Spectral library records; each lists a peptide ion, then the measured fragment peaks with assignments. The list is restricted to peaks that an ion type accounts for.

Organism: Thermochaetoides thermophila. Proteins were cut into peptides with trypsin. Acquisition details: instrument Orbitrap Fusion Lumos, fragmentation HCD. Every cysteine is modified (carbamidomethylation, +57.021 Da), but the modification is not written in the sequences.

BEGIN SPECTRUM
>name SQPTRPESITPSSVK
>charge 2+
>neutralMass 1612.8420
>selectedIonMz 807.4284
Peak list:
216.097 <31> "b2", 246.180 <21> "y2", 254.112 <19> "int. PSS-18", 272.123 <12> "int. PSS", 333.212 <18> "y3", 371.190 <7> "int. PSSV"
499.283 <8> "y5-18", 517.295 <62> "y5", 549.281 <6> "b10^2", 570.295 <18> "b5", 592.317 <12> "y11-17^2", 618.341 <14> "y6"
691.365 <12> "y13-17^2", 699.879 <44> "y13^2", 796.392 <12> "b7", 798.424 <43> "parent-18^2", 818.459 <8> "y8", 968.508 <14> "a9"
996.504 <30> "b9", 1044.547 <18> "y10", 1069.557 <22> "a10", 1079.536 <25> "b10-18", 1097.550 <100> "b10", 1183.615 <9> "y11-17"
1263.625 <6> "b12-18", 1281.638 <15> "b12", 1340.676 <13> "a13", 1350.651 <17> "b13-18", 1368.670 <25> "b13", 1398.746 <38> "y13"
1439.736 <31> "a14", 1467.732 <26> "b14"
END SPECTRUM
Chance of being right: 0.99

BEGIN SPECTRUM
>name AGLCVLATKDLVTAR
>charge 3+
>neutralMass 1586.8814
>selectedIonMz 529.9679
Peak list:
185.128 <9> "int. LA", 201.123 <10> "int. VT", 232.111 <22> "int. CV-28", 242.149 <12> "b3", 260.106 <17> "int. CV", 274.121 <12> "int. LC"
329.192 <8> "y3-18", 331.143 <9> "int. GLC", 347.203 <18> "y3", 373.190 <11> "int. LCV", 446.272 <22> "y4", 452.266 <9> "y8^2"
487.785 <21> "y9^2", 544.327 <35> "y10^2", 559.356 <21> "y5", 593.861 <49> "y11^2", 665.364 <9> "y12-17^2", 673.877 <88> "y12^2"
674.380 <100> "y6", 730.419 <17> "y13^2", 758.930 <27> "y14^2", 802.479 <19> "y7", 903.526 <33> "y8", 974.563 <33> "y9"
1087.647 <28> "y10"
END SPECTRUM
Chance of being right: 0.99

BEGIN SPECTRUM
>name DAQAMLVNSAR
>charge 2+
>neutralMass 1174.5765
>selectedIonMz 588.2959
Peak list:
187.071 <23> "b2", 200.103 <9> "int. AQ", 203.085 <2> "int. AM", 217.137 <1> "int. ML-28", 245.132 <1> "int. ML", 246.156 <3> "y2"
271.140 <2> "int. AQA", 287.135 <1> "a3", 297.119 <6> "b3-18", 315.130 <37> "b3", 331.143 <2> "int. QAM", 333.188 <6> "y3"
358.172 <1> "a4", 368.157 <2> "b4-18", 369.141 <4> "b4-17", 386.167 <31> "b4", 430.205 <5> "y4-17", 447.231 <31> "y4"
486.258 <20> "y9-18^2", 500.180 <1> "b5-17", 517.207 <6> "b5", 529.273 <3> "y5-17", 546.299 <55> "y5", 630.291 <3> "b6"
642.356 <3> "y6-17", 659.383 <68> "y6", 773.396 <3> "y7-17", 790.423 <87> "y7", 844.434 <3> "y8-17", 861.460 <100> "y8"
972.490 <10> "y9-17", 989.517 <11> "y9"
END SPECTRUM
Chance of being right: 0.99

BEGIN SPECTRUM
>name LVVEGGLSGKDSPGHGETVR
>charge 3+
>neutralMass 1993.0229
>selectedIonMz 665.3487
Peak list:
185.164 <69> "a2", 186.123 <4> "int. GK", 213.159 <60> "b2", 229.118 <9> "int. VE", 312.228 <8> "b3", 375.236 <6> "y3"
441.272 <5> "b4", 470.236 <9> "y9^2", 561.298 <15> "y5", 594.630 <21> "y18^3", 594.964 <36> "y18^3+i", 620.307 <12> "y12^2"
748.877 <16> "y15^2", 768.378 <6> "y16-18^2", 777.386 <62> "y16^2", 832.905 <22> "y17-18^2", 833.408 <25> "y17-18^2+i", 841.906 <62> "y17^2"
852.430 <28> "y8", 882.440 <5> "y18-18^2", 882.924 <7> "y18-17^2", 891.441 <100> "y18^2", 939.463 <23> "y9", 940.974 <12> "y19^2"
1054.488 <17> "y10", 1239.600 <9> "y12"
END SPECTRUM
Chance of being right: 0.99